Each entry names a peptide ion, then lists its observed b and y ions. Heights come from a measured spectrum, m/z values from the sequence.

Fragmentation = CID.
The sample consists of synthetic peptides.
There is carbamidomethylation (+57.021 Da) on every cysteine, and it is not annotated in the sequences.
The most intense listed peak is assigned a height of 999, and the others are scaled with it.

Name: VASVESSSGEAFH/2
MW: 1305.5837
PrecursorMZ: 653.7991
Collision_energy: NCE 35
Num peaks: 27
258.145 66 b3
303.145 56 y2
324.143 8 y6++
357.213 65 b4
374.182 169 y3
411.175 3 y8++
475.696 35 y9++
486.256 171 b5
503.225 89 y4
525.230 24 y10++
560.246 698 y5
568.746 311 y11++
573.288 78 b6
604.265 51 y12++
647.278 280 y6
660.320 3 b7
734.310 377 y7
747.352 78 b8
804.373 42 b9
821.342 941 y8
933.416 179 b10
950.385 999 y9
1004.453 56 b11
1049.453 152 y10
1136.485 360 y11
1151.521 65 b12
1207.523 23 y12

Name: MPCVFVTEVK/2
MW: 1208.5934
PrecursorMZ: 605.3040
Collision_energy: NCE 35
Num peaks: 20
229.101 22 b2
246.181 104 y2
288.174 1 y5++
375.224 19 y3
389.131 107 b3
411.242 1 y7++
476.271 102 y4
488.200 85 b4
491.257 141 y8++
539.784 999 y9++
575.340 97 y5
635.268 30 b5
722.408 425 y6
734.336 50 b6
821.477 182 y7
835.384 16 b7
964.427 104 b8
981.507 240 y8
1063.495 69 b9
1078.560 180 y9

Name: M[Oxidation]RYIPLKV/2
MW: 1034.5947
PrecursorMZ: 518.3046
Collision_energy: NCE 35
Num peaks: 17
246.181 123 y2
285.205 1 y5++
290.649 2 b4++
304.144 9 b2
339.176 221 b5++
359.265 9 y3
395.718 8 b6++
456.318 168 y4
459.765 41 b7++
467.207 10 b3
569.402 5 y5
580.291 471 b4
677.344 13 b5
732.465 8 y6
790.428 999 b6
888.567 1 y7
918.523 25 b7

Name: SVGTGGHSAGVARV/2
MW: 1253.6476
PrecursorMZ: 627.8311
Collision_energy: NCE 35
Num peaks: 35
187.108 12 b2
244.129 8 b3
274.187 24 y2
342.159 3 b8++
345.177 135 b4
345.224 135 y3
377.678 2 b9++
398.725 53 y8++
402.198 11 b5
406.188 9 b10++
427.236 20 y9++
444.293 33 y4
455.723 74 b11++
455.746 74 y10++
459.220 5 b6
491.241 1 b12++
501.314 185 y5
506.270 159 y11++
534.781 999 y12++
569.292 296 b13++
572.352 164 y6
584.315 63 y13++
596.279 144 b7
659.383 363 y7
683.311 68 b8
754.348 78 b9
796.442 159 y8
811.369 22 b10
853.464 119 y9
910.438 339 b11
910.485 339 y10
981.475 42 b12
1011.533 22 y11
1068.554 161 y12
1137.576 1 b13

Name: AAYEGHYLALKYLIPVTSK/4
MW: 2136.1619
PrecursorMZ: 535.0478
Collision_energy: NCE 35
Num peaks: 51
217.634 2 y4++
234.145 50 y2
266.160 552 y5++
306.145 31 b3
315.138 18 b6++
322.703 30 y6++
335.193 217 y3
350.218 13 y9+++
379.245 33 y7++
387.913 55 y10+++
396.669 22 b7++
406.549 52 b11+++
411.592 36 y11+++
434.261 124 y4
435.187 117 b4
449.287 30 y12+++
453.211 75 b8++
460.776 95 y8++
460.903 95 b12+++
492.209 111 b5
498.598 124 b13+++
531.314 62 y5
536.292 2 b14+++
545.272 28 b10++
549.327 8 y14+++
568.335 315 y15+++
568.643 315 b15+++
581.366 38 y10++
601.666 27 b16+++
609.319 59 b11++
616.884 97 y11++
629.268 66 b6
635.349 69 b17+++
644.398 73 y6
664.359 69 b18+++
673.426 70 y12++
690.851 87 b12++
747.393 999 b13++
757.482 40 y7
792.331 18 b7
851.998 51 y15++
852.461 43 b15++
901.996 9 b16++
905.415 29 b8
916.519 5 y16++
920.545 35 y8
952.519 5 b17++
976.452 19 b9
996.035 1 b18++
1089.536 211 b10
1217.631 2 b11

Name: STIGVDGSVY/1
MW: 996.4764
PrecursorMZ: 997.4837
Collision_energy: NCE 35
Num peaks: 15
281.150 4 y2
302.171 2 b3
359.193 98 b4
368.182 10 y3
425.203 10 y4
458.261 119 b5
540.230 168 y5
573.288 227 b6
630.309 129 b7
639.298 70 y6
696.320 386 y7
717.341 385 b8
809.404 331 y8
816.410 999 b9
910.452 2 y9

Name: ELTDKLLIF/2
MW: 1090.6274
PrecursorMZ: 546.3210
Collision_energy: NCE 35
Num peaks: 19
166.086 583 y1
243.134 71 b2
279.170 614 y2
294.155 2 b5++
344.182 16 b3
392.254 49 y3
407.239 50 b7++
425.258 110 y7++
459.209 9 b4
463.781 628 b8++
481.800 8 y8++
505.338 57 y4
587.304 12 b5
633.433 26 y5
700.388 31 b6
748.460 57 y6
813.472 420 b7
849.508 280 y7
926.556 999 b8

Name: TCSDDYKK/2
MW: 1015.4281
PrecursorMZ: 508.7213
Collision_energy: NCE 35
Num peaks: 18
147.113 19 y1
262.086 235 b2
275.208 22 y2
277.153 8 y4++
334.666 2 y5++
349.118 22 b3
378.182 14 y6++
435.669 34 b7++
438.271 195 y3
458.197 276 y7++
464.145 85 b4
553.298 115 y4
579.172 130 b5
668.325 102 y5
742.235 43 b6
755.357 999 y6
870.330 56 b7
915.388 31 y7

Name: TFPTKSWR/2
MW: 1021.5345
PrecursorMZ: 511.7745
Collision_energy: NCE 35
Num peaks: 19
175.119 14 y1
249.123 56 b2
288.163 8 b5++
288.666 8 y4++
331.679 1 b6++
339.190 6 y5++
346.176 3 b3
361.198 7 y2
387.716 999 y6++
447.224 10 b4
448.230 49 y3
461.251 33 y7++
575.319 2 b5
576.325 38 y4
662.351 4 b6
677.373 33 y5
774.426 356 y6
848.430 10 b7
921.494 1 y7